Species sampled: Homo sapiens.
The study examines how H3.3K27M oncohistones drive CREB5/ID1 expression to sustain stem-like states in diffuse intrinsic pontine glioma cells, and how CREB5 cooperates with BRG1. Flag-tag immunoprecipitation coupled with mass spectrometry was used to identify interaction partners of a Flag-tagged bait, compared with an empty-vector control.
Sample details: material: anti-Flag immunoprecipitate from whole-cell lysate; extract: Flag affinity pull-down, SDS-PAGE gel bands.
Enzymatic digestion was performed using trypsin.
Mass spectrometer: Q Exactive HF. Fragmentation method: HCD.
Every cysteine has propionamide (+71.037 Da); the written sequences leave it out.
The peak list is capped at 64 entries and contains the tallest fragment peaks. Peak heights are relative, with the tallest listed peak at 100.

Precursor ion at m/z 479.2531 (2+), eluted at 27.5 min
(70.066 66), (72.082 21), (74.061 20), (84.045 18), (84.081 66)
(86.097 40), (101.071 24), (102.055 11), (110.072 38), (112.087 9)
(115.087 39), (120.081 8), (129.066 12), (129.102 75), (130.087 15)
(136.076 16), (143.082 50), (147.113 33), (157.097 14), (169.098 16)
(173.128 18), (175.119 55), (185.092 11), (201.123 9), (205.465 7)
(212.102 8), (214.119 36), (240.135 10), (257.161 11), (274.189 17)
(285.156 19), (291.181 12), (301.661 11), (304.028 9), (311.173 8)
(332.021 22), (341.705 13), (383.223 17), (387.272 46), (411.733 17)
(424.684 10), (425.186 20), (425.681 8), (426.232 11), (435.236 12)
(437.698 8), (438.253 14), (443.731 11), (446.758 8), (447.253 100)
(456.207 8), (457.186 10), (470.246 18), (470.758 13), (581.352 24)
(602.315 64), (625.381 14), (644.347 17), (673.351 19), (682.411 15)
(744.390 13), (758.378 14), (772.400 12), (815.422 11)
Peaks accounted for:
- 147.113: y1 +K
- 602.315: y6
- 301.661: y6^2+
- 673.351: y7 +A
- 744.390: y8 +A
- 815.422: y9 +A
- 443.731: y10^2+ +A
- 143.082: b2 +AA
- 214.119: b3 +A
- 285.156: b4 +A
- 129.102: y1-H2O
- 130.087: y1-NH3
- 435.236: b6-H2O
- 115.087: a2
- 257.161: a4
- 470.246: p-H2O^2+
- 240.135: int AAP
- 311.173: int AAAP
- 456.207: int PGTAE
- 70.066: imm. P
- 74.061: imm. T
- 84.045: imm. E-H2O
- 84.081: imm. K-NH3
- 102.055: imm. E
Top candidate: AAAAAPGTAEK, probability 0.99
PTMs: none | Monoisotopic mass: 956.4927 Da | Intensity explained: 46% | Cleavages seen: 6 of 10 | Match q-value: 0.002 | Protein match: Serpin H1 (SERPINH1, P50454) | Residues: 25-35 | Peptide ends: one end was not made by the enzyme